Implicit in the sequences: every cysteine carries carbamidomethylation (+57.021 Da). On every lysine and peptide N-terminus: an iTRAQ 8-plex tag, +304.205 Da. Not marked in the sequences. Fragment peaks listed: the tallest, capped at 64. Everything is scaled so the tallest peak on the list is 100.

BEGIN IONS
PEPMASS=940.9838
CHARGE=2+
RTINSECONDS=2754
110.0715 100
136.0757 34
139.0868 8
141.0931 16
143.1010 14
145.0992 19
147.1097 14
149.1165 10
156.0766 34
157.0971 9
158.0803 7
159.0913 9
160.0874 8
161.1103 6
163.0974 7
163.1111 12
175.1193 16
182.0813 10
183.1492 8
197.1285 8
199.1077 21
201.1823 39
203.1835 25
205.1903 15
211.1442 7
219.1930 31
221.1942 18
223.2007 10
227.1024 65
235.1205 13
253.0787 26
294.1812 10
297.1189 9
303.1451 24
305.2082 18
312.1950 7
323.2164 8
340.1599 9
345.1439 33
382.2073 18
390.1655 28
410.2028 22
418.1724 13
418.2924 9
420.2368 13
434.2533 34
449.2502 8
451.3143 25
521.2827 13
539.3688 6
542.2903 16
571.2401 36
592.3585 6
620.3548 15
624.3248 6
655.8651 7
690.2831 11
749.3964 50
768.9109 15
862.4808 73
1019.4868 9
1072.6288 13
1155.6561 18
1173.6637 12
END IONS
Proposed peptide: ESVELPLTHPEYY
Reliability: 99%
Formula: C80[13C]7H129N18[15N]O27
Monoisotopic mass: 1879.9510 Da
Bond coverage: 10 of 12
Species: Penaeus vannamei
Precursor neutral mass: 1879.953 Da
Peptide ends: one end was not made by the enzyme
Residues the ladder does not order: P6-L7, P10-E11
Peak assignments: 110.0715 is Imm-H, 136.0757 is Imm-Y, 182.0813 is y1, 183.1492 is internal LP-CO, 199.1077 is internal PE-CO, 211.1442 is internal LP, 227.1024 is internal PE, 235.1205 is internal HP, 345.1439 is y2, 390.1655 is internal PEY, 434.2533 is b1, 449.2502 is internal PLTH, 521.2827 is b2, 571.2401 is y4, 592.3585 is a3, 620.3548 is b3, 655.8651 is b9^2, 690.2831 is y5-H2O, 749.3964 is b4, 768.9109 is b11^2, 862.4808 is b5, 1019.4868 is y8, 1072.6288 is b7, 1155.6561 is b8-H2O, 1173.6637 is b8

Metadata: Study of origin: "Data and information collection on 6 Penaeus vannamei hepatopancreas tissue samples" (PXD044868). Species sampled: Penaeus vannamei. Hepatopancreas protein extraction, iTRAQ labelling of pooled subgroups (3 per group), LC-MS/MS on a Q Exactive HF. Protease for the digest: trypsin. MS instrument: Q Exactive HF.